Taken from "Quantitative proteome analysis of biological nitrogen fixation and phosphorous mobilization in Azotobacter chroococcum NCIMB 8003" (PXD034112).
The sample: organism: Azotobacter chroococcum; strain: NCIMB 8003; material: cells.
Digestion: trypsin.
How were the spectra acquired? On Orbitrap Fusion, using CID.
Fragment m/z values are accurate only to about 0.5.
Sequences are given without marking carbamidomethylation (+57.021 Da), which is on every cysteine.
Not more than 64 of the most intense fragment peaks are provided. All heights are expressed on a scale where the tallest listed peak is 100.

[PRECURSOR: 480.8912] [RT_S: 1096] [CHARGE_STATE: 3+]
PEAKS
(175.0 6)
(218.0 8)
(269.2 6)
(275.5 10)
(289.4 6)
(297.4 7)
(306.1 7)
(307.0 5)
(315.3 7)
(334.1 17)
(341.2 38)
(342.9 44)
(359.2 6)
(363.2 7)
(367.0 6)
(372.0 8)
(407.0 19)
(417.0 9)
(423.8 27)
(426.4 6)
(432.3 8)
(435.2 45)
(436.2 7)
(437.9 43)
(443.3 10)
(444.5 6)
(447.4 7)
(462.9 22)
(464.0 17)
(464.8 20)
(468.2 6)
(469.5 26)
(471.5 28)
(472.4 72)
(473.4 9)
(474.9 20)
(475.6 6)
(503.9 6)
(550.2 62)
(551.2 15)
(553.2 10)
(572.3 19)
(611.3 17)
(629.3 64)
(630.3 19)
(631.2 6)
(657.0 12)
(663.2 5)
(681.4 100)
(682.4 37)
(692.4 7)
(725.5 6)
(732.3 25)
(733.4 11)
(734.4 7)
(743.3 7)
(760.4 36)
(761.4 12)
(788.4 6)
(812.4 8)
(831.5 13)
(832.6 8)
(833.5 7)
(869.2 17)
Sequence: ERTGQGMMDCKK
Certainty: 99%
Modifications: only the fixed ones; Bond coverage: 5 of 11; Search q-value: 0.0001; Stretches of unproven order: E1-Q5, C10-K12
Ion assignments: 681.4 y5, 629.3 b6, 550.2 y4, 435.2 y3 or y7^2+, 341.2 y5^2+, 682.4 y5 13C, 760.4 b7, 474.9 prec-18^3+, 407.0 y6^2+, 630.3 b6 13C, 572.3 b5, 869.2 y7, 611.3 b6-18, 551.2 y4 13C, 761.4 b7 13C, 812.4 y6, 315.3 b6^2+, 503.9 b9^2+, 359.2 a3, 663.2 y5-18